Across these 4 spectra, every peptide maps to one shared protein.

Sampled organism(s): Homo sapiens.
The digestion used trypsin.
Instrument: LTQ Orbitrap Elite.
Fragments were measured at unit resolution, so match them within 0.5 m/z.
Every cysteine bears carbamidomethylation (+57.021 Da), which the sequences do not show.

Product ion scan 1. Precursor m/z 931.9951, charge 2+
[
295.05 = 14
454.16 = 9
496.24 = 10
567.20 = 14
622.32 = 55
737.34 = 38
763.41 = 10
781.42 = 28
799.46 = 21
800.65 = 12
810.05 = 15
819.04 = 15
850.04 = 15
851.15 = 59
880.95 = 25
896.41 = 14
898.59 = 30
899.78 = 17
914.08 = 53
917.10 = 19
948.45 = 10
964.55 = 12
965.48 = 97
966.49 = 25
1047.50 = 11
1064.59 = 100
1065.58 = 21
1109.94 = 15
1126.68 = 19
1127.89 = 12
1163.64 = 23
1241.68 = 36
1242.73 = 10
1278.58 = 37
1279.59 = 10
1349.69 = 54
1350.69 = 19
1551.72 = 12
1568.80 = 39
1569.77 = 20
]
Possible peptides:
* LITSVADVVNNDPMVGSK(+4) (0.99)
Ion assignments: 295.05 -> y3, 496.24 -> b5-18, 622.32 -> y6, 737.34 -> y7, 781.42 -> b8-18, 799.46 -> b8, 800.65 -> b8+i, 810.05 -> y16-18^2, 819.04 -> y16^2, 898.59 -> b9, 899.78 -> b9+i, 948.45 -> y9-17, 965.48 -> y9, 966.49 -> y9+i, 1047.50 -> y10-17, 1064.59 -> y10, 1065.58 -> y10+i, 1126.68 -> b11, 1163.64 -> y11, 1241.68 -> b12, 1242.73 -> b12+i, 1278.58 -> y12, 1279.59 -> y12+i, 1349.69 -> y13, 1350.69 -> y13+i, 1551.72 -> b15-17, 1568.80 -> b15, 1569.77 -> b15+i

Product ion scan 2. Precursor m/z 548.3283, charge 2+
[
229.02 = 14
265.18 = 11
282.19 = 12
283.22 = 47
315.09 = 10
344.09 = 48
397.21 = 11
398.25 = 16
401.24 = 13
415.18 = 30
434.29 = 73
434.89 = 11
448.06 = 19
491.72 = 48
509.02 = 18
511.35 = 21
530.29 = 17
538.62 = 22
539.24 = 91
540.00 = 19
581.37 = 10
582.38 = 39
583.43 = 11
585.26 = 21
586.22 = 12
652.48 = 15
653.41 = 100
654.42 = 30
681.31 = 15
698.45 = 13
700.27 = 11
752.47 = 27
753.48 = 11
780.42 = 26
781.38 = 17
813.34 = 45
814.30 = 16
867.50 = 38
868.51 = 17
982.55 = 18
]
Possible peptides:
* IDDVAALDK(+4)K(+4) (0.99)
Ion assignments: 229.02 -> b2, 265.18 -> y2-18, 283.22 -> y2, 344.09 -> b3, 398.25 -> y3, 415.18 -> a4, 434.29 -> y8^2, 491.72 -> y9^2, 511.35 -> y4, 539.24 -> prec-18^2, 582.38 -> y5, 583.43 -> y5+i, 585.26 -> b6, 653.41 -> y6, 654.42 -> y6+i, 698.45 -> b7, 752.47 -> y7, 753.48 -> y7+i, 813.34 -> b8, 814.30 -> b8+i, 867.50 -> y8, 868.51 -> y8+i, 982.55 -> y9

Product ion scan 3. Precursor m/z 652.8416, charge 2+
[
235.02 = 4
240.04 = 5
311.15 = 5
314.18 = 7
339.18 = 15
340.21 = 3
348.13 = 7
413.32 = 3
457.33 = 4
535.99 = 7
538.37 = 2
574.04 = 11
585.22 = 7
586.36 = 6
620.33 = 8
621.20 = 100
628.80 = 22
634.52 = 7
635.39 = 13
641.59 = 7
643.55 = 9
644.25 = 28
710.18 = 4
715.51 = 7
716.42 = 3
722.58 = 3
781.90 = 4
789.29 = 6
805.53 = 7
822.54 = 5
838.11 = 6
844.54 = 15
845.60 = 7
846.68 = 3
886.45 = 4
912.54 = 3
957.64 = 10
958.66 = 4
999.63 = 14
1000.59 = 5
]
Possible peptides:
* M(ox)SLIEEEGSK(+4)R(+6) (0.99)
Ion assignments: 235.02 -> b2, 348.13 -> b3, 457.33 -> y4, 535.99 -> y9^2, 644.25 -> prec-18^2, 715.51 -> y6, 716.42 -> y6+i, 844.54 -> y7, 845.60 -> y7+i, 957.64 -> y8, 958.66 -> y8+i

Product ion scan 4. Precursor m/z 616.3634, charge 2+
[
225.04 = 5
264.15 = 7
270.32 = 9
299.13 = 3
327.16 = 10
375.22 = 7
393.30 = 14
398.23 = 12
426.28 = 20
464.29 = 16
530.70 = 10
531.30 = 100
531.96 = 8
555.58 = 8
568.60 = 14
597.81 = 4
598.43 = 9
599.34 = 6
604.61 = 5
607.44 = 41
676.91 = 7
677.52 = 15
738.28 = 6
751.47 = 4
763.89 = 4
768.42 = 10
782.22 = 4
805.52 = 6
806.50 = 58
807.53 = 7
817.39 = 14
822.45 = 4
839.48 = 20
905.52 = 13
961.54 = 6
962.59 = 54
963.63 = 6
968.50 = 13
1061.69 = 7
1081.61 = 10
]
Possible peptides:
* GIVGVENVAELK(+4) (0.99)
Ion assignments: 264.15 -> y2, 270.32 -> b3, 299.13 -> a4, 327.16 -> b4, 375.22 -> y3-18, 393.30 -> y3, 398.23 -> a5, 426.28 -> b5, 464.29 -> y4, 531.30 -> y10^2, 607.44 -> prec-18^2, 677.52 -> y6, 751.47 -> b8-17, 768.42 -> b8, 806.50 -> y7, 807.53 -> y7+i, 822.45 -> b9-17, 839.48 -> b9, 905.52 -> y8, 962.59 -> y9, 963.63 -> y9+i, 968.50 -> b10, 1061.69 -> y10, 1081.61 -> b11

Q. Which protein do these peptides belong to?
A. Glycogen phosphorylase, liver form (PYGL, P06737).

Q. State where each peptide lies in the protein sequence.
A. GIVGVENVAELK (18-29), MSLIEEEGSKR (429-439), LITSVADVVNNDPMVGSK (623-640), IDDVAALDKK (716-725).

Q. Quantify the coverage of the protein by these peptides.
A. Coverage: 51 of 847 residues, 6%.